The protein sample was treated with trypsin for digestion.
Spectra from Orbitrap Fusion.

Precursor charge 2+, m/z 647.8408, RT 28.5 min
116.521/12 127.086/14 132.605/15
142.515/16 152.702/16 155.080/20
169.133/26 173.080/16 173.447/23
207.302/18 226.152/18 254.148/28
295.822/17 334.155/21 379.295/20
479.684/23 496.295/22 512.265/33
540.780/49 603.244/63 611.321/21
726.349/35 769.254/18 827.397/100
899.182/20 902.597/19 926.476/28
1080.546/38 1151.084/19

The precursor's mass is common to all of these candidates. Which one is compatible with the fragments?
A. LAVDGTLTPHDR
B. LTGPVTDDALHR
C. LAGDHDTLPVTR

B, sequence LTGPVTDDALHR. Matches (b and y ions) = 0 for A, 8 for B and 0 for C.

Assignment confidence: confident
What each peak is:
internal-GP-CO: 127.086
internal-GP: 155.080
b3-H2O: 254.148
y4: 496.295
y9++: 512.265
y10++: 540.780
y5: 611.321
y6: 726.349
y7: 827.397
y8: 926.476
y10: 1080.546